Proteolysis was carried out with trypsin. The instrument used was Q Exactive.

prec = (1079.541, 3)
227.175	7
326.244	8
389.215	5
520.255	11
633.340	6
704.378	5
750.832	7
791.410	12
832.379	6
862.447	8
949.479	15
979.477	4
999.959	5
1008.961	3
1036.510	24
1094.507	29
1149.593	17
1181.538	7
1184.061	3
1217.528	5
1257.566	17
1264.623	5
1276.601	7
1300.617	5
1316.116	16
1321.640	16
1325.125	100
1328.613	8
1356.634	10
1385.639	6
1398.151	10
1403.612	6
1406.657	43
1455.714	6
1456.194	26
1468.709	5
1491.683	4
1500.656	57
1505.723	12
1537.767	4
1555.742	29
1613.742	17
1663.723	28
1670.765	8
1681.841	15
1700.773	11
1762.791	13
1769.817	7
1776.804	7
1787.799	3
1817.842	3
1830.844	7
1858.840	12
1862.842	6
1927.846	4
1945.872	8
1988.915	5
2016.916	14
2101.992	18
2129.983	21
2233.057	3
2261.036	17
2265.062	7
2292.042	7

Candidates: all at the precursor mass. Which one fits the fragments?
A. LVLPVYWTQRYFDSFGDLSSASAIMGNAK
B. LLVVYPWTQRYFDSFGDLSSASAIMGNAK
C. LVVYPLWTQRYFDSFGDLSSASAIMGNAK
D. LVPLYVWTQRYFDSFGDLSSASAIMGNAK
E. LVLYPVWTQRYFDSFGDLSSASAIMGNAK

B, namely LLVVYPWTQRYFDSFGDLSSASAIMGNAK. b and y ions with a match: 20 for A, 23 for B, 18 for C, 18 for D and 20 for E.

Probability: 0.99
Marked peaks:
b2 227.175
b3 326.244
y4 389.215
y5 520.255
y6 633.340
y7 704.378
y8 791.410
y9 862.447
y10 949.479
y11 1036.510
y12 1149.593
y13 1264.623
y23++ 1276.601
y24-H2O++ 1316.116
y14 1321.640
y24++ 1325.125
y25-NH3++ 1398.151
y25++ 1406.657
y26++ 1456.194
y15 1468.709
y27++ 1505.723
y16 1555.742
y17 1670.765
y18 1817.842
y21 2265.062